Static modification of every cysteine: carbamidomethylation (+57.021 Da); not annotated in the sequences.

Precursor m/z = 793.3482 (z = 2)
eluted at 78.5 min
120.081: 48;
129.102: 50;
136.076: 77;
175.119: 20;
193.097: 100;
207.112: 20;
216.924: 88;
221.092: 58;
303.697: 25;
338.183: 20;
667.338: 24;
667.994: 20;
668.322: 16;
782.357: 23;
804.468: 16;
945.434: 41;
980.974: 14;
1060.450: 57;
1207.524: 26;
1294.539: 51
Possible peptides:
#1 GYASFDYDISEYR: 90%
Elemental formula: C72H96N16O25
Calculated monoisotopic mass: 1584.6733 Da
Intensity explained: 69%
Bond coverage: 9 of 12
From protein: Elongation factor 4 (lepA, Q8DTF3)
Protein positions: 474-486
Protein's organism: Streptococcus mutans
Residues whose order the peaks leave open: G1-Y2, I9-E11
Matched peaks: 175.119 = y1 | 338.183 = y2 | 667.338 = y5 | 782.357 = y6 | 945.434 = y7 | 1060.450 = y8 | 1207.524 = y9 | 1294.539 = y10 | 221.092 = b2 | 193.097 = a2 | 120.081 = Imm-F | 136.076 = Imm-Y

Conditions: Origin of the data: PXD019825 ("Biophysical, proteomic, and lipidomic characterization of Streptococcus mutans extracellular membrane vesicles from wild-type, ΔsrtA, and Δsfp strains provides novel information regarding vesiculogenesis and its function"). The biological source of the sample is Streptococcus mutans serotype C. Sample details: material: cytoplasmic membrane; medium: Terleckyj defined medium; genotype: srtA deletion. Enzymatic digestion was performed using trypsin. These spectra were measured on Q Exactive HF.